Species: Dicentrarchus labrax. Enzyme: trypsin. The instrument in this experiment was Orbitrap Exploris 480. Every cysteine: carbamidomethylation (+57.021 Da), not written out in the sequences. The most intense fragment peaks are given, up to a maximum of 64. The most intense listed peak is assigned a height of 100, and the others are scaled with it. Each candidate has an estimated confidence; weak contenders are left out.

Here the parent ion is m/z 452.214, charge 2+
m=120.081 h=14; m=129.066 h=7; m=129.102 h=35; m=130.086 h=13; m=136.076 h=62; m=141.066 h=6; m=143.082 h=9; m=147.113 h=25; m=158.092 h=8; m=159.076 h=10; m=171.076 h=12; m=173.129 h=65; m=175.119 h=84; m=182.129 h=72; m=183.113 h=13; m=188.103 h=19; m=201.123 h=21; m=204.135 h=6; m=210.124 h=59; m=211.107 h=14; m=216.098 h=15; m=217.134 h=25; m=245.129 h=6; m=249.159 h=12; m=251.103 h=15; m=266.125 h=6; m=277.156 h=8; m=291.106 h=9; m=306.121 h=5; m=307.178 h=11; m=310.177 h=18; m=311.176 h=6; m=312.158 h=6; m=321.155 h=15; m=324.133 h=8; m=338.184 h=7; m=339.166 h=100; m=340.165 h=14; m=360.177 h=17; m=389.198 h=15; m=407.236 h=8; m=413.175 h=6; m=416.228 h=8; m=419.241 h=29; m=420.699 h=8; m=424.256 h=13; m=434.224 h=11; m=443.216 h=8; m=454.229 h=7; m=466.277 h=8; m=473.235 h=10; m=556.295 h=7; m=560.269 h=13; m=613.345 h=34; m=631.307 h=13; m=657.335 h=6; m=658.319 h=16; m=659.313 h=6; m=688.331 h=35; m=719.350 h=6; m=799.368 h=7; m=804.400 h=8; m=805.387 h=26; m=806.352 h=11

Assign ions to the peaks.
mz,ion
147.113,y1 +K
310.177,y2 +Y
473.235,y3 +Y
560.269,y4 +S
631.307,y5 +A
688.331,y6 +G
216.098,b2 +NT
129.102,y1-H2O
130.086,y1-NH3
413.175,b5-H2O
188.103,a2
136.076,immonium Y

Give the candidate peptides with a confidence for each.
NTGASYYK
ID confidence: 99%
Other possibilities: none